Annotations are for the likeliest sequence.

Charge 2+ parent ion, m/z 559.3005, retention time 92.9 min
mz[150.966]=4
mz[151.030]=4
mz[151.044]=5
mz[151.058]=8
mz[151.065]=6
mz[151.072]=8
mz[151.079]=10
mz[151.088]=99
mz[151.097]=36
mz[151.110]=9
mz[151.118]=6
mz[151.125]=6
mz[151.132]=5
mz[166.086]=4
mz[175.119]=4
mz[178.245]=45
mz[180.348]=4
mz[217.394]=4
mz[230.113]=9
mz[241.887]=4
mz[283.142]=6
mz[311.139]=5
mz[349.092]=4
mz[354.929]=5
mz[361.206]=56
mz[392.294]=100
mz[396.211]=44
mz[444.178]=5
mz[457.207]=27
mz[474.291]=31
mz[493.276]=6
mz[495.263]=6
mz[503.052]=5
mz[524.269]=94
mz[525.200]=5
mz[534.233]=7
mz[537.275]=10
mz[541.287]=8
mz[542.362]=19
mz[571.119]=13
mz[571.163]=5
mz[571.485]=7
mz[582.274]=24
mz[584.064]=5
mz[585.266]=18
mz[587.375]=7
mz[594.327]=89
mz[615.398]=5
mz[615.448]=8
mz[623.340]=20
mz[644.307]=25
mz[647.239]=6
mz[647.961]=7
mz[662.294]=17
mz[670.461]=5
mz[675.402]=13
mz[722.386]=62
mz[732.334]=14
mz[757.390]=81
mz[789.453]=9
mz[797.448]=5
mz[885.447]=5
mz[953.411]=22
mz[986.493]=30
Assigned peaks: 524.269 is y(4) | 594.327 is b(5) | 722.386 is b(6) | 396.211 is y(3) | 986.493 is b(8) | 623.340 is y(5) | 789.453 is y(7)-H2O | 495.263 is b(4) | 283.142 is a(2) | 885.447 is b(7) | 311.139 is b(2)
Call: FYALVQYTL
Conf.: high, 99%
Monoisotopic mass: 1116.5855 Da | Matched intensity: 30% | Cleavages seen: 6 of 8 | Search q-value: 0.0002 | From protein: Importin-7 (IPO7, O95373) | Residues: 207-215 | Order taken from the database: F1-Y2, A3-L4
Another precursor seems to contribute: AEWFQAGYF [z=2] - 166.086 is y(1) | 457.207 is y(4) | 534.233 is b(4) | 585.266 is y(5) | 662.294 is b(5) | 732.334 is y(6) | 953.411 is b(8)

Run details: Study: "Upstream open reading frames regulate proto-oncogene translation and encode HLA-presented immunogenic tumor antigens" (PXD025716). Sample: Homo sapiens. Undigested sample; no protease applied. Ion dissociation was performed by CID.